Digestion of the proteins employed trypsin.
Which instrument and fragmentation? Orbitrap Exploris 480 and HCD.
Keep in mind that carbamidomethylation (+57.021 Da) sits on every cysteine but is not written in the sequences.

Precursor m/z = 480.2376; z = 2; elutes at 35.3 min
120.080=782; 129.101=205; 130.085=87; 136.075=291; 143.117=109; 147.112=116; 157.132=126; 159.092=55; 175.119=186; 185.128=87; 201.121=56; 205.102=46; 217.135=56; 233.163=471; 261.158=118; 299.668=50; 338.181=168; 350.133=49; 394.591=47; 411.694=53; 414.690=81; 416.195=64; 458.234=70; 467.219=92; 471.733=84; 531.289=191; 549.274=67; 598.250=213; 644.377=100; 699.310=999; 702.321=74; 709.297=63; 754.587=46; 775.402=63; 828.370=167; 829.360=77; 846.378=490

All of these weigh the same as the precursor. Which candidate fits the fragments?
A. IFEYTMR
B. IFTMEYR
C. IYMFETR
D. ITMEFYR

The answer is B, IFTMEYR. Ion types: b and y; matched: 4 for A, 6 for B, 2 for C and 3 for D.

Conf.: probable, 95%
Assigned peaks: 699.310 is y5 | 120.080 is imm(F) | 846.378 is y6 | 233.163 is a2 | 136.075 is imm(Y) | 175.119 is y1 | 338.181 is y2 | 828.370 is y6-18 | 261.158 is b2 | 467.219 is y3 | 414.690 is y6-18^2